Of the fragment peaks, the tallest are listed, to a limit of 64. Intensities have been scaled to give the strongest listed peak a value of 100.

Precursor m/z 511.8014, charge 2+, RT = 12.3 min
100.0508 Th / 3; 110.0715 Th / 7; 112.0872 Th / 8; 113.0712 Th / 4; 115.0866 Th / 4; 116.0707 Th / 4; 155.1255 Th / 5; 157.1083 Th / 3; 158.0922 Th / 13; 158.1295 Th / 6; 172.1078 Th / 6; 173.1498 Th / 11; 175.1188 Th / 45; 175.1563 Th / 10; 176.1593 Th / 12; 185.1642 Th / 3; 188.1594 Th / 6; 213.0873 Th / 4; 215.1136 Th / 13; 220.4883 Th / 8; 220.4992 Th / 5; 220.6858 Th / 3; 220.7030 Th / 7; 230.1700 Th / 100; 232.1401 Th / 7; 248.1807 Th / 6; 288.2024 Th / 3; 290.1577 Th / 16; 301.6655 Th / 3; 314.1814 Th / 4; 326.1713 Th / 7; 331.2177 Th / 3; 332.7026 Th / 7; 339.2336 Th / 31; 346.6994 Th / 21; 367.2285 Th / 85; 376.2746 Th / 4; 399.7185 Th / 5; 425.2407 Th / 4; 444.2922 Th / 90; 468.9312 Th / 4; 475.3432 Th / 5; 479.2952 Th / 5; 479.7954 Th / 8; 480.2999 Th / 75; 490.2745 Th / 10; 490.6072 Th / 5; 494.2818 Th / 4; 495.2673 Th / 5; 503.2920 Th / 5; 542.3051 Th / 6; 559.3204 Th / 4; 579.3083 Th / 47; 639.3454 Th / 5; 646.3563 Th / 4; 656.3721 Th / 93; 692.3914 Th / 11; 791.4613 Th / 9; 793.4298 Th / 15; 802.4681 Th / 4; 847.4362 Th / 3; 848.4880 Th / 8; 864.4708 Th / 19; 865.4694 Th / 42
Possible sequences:
1) (tmt)-HPDLVGR (99%)
Mods: a TMT 6/10/11-plex tag on the N-terminus; Matched intensity: 64%; Measured neutral mass: 1021.588 Da
Ions assigned: {"230.1700": "tag ion", "656.3721": "y6+", "444.2922": "y4+", "367.2285": "b1+", "579.3083": "b3+", "175.1188": "y1+", "339.2336": "a1+", "346.6994": "b4++", "215.1136": "y2-NH3+", "158.0922": "y1-NH3+", "692.3914": "b4+", "791.4613": "b5+", "112.0872": "immonium R-NH3", "848.4880": "b6+", "326.1713": "int. PDL", "110.0715": "immonium H", "232.1401": "y2+", "639.3454": "y6-NH3+", "503.2920": "p-NH3++", "314.1814": "y3-NH3+", "425.2407": "int. PDLV", "213.0873": "int. PD", "559.3204": "y5+", "157.1083": "y1-H2O+"}

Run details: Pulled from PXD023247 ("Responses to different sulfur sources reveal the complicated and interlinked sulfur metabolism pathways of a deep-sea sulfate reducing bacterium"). Species of origin: Oceanidesulfovibrio marinus. Recorded for this sample: run type: fraction series; strain: CS1; material: cells. Digestion of the proteins employed trypsin. Instrument = Q Exactive Plus; fragmentation = HCD.